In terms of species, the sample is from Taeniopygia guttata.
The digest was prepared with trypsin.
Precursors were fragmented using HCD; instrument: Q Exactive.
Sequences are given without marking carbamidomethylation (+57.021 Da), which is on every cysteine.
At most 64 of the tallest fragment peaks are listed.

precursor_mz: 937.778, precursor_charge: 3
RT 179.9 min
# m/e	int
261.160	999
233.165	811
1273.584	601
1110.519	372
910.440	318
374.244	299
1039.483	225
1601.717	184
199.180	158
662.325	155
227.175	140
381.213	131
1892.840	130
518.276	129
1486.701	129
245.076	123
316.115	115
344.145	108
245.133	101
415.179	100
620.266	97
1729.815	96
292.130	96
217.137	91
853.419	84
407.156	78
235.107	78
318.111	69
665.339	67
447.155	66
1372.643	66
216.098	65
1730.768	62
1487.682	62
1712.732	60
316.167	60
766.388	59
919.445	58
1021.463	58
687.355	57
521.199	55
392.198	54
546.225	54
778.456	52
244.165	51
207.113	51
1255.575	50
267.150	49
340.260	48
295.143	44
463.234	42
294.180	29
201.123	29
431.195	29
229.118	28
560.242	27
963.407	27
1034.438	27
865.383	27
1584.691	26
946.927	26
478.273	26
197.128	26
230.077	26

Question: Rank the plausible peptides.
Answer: LFLMADEVYQDNVYAEGSTFHSFK (90%)

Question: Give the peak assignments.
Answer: int. EV-28 (201.12) | int. YA-28 (207.11) | int. LM-28 (217.14) | int. EV (229.12) | int. DN (230.08) | a2 (233.17) | int. YA (235.11) | int. DE (245.08) | int. LM (245.13) | b2 (261.16) | int. YQ (292.13) | y2 (294.18) | int. ADE (316.12) | int. LMA (316.17) | int. MAD (318.11) | int. DEV (344.15) | b3 (374.24) | y3 (381.21) | int. FLM (392.20) | int. YQD (407.16) | int. ADEV (415.18) | int. LMAD (431.20) | int. MADE (447.16) | int. FLMA (463.23) | y4 (518.28) | int. YQDN (521.20) | y5 (665.34) | y6 (766.39) | y7 (853.42) | y8 (910.44) | y16^2 (946.93) | y9-18 (1021.46) | y9 (1039.48) | y10 (1110.52) | y11-18 (1255.58) | y11 (1273.58) | y12 (1372.64) | y13 (1486.70) | y14-17 (1584.69) | y14 (1601.72) | y16 (1892.84)

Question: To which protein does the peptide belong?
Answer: Alanine aminotransferase 1 (LOC121469315, A0A674HH13), residues 264 to 287.

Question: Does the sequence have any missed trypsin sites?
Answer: Zero.